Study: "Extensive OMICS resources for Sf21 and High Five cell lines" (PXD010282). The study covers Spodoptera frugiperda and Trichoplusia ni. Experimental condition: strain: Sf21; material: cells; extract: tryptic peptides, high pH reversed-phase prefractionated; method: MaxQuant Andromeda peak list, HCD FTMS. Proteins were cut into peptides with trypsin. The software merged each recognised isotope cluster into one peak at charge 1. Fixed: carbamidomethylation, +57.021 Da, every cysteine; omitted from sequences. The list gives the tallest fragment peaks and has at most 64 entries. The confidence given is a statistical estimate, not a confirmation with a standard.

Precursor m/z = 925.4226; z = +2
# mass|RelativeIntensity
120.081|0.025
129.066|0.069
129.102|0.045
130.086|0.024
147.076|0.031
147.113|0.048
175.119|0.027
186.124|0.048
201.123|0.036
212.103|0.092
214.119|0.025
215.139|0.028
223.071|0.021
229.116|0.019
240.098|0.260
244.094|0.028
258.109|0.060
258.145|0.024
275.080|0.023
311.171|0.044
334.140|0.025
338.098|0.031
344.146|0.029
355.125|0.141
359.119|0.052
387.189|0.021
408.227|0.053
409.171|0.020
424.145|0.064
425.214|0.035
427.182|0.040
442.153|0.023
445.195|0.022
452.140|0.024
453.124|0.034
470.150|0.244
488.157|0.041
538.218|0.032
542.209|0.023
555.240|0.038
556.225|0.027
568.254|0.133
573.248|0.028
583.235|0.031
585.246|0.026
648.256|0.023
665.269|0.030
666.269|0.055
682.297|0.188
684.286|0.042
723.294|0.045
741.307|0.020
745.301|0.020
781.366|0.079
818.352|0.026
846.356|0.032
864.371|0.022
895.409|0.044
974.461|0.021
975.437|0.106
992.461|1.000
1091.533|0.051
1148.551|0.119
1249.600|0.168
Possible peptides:
1. EQDDITGVPNVNCGGFK | near certain, 99%
Mods: only the fixed ones; Calculated mass: 1848.8312 Da; Matched intensity: 80%; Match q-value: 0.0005; Precursor neutral mass: 1848.831 Da; Residues the ladder does not order: E1-Q2, G14-F16
Ion assignments:
120.081: imm F
129.102: y1-H2O
130.086: y1-NH3
147.113: y1
186.124: NV-CO internal
212.103: PN internal
214.119: NV internal
215.139: IT internal
240.098: b2-H2O
244.094: QD internal
258.109: b2
258.145: TGV internal
275.080: NC internal
311.171: VPN internal
344.146: DDI internal
355.125: b3-H2O
359.119: QDD internal
387.189: DITG internal
408.227: y4
425.214: PNVN internal
445.195: DDIT internal
470.150: b4-H2O
488.157: b4
568.254: y5
583.235: b5-H2O
585.246: PNVNC internal
665.269: y6-NH3
682.297: y6
684.286: b6-H2O
741.307: b7-H2O
781.366: y7
895.409: y8
975.437: y9-NH3
992.461: y9
1091.533: y10
1148.551: y11
1249.600: y12